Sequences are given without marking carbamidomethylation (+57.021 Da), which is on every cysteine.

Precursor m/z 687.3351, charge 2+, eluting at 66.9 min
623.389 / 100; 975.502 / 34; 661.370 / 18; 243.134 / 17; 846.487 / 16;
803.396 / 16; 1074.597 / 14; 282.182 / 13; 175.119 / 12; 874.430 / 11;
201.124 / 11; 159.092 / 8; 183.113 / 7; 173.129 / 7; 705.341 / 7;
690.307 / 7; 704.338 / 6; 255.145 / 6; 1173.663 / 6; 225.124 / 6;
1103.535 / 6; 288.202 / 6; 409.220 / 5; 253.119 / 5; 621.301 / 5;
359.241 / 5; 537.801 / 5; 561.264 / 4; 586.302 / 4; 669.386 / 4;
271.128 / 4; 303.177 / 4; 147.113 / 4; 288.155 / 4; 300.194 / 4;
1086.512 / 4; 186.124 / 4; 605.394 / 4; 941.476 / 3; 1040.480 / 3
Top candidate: (+42.01)-DLQTALEEEQR
Reliability: 0.75
Other possibilities: none close
Observed mass: 1372.656 Da
Peak annotations:
175.119,y1
243.134,a2
253.119,b2-H2O
271.128,b2
303.177,y2
561.264,y4
690.307,y5
803.396,y6
874.430,y7
1086.512,y9-NH3
1103.535,y9

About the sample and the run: Organism(s): Bombyx mori. Experimental condition: material: whole animal; time: pupa, day 3 post-pupation; stage: pupa. Proteins were cut into peptides with trypsin. The instrument was Orbitrap Exploris 480, and the fragmentation method was HCD.